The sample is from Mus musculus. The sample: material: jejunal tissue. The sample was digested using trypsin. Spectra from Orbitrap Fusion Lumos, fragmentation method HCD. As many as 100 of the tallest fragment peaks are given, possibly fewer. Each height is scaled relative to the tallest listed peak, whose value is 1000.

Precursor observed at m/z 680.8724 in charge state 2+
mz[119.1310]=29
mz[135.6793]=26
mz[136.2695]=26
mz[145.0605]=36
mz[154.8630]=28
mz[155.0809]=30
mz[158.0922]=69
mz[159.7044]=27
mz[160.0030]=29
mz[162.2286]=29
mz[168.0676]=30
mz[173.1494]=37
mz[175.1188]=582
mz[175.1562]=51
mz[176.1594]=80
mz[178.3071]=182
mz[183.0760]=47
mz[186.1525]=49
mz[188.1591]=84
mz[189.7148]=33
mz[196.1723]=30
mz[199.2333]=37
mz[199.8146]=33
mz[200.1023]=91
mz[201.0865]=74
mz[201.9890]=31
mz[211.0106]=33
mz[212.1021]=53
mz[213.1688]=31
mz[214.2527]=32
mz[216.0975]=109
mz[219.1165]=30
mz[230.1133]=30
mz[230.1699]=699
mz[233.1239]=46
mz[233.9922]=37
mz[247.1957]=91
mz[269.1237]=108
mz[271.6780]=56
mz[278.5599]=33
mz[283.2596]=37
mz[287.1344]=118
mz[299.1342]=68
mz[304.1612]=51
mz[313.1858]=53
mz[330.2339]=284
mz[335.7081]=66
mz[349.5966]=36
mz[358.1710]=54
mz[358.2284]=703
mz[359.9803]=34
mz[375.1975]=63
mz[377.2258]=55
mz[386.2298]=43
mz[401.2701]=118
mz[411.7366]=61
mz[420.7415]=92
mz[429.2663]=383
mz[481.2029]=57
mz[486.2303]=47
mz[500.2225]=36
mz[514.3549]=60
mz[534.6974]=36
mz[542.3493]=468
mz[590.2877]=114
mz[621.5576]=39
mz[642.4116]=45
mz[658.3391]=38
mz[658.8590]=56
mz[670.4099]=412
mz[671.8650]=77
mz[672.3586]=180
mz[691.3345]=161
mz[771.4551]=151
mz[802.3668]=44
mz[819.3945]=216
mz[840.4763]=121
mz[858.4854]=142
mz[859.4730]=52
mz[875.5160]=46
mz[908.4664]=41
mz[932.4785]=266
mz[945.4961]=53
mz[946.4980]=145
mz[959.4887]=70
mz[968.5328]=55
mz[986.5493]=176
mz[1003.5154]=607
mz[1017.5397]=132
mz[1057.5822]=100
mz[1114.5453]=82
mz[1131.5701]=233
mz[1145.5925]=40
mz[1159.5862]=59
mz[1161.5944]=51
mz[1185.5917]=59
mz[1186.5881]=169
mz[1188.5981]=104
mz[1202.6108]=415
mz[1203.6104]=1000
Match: (+229.16)-QALQTSQAER
Match probability: 99%
Cleavages seen: 9 of 9 | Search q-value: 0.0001 | From protein: Cingulin (Cgn, P59242) | Residues: 908-917 | Species: Mus musculus | Precursor neutral mass: 1359.730 Da | Stretches of unproven order: none
Explained peaks:
158.0922,y1-NH3
175.1188,y1
183.0760,AE-H2O internal
200.1023,QA internal
201.0865,AE internal
212.1021,QT-H2O internal
216.0975,SQ internal
230.1133,QT internal
230.1699,whole tag
287.1344,y2-NH3
304.1612,y2
313.1858,ALQ internal
330.2339,a1
358.1710,y3-NH3
358.2284,b1
375.1975,y3
401.2701,a2
429.2663,b2
486.2303,y4-NH3
514.3549,a3
542.3493,b3
590.2877,y5
642.4116,a4
670.4099,b4
671.8650,p-H2O(2+)
672.3586,p-NH3(2+)
691.3345,y6
771.4551,b5
802.3668,y7-NH3
819.3945,y7
840.4763,b6-H2O
858.4854,b6
932.4785,y8
968.5328,b7-H2O
986.5493,b7
1003.5154,y9
1057.5822,b8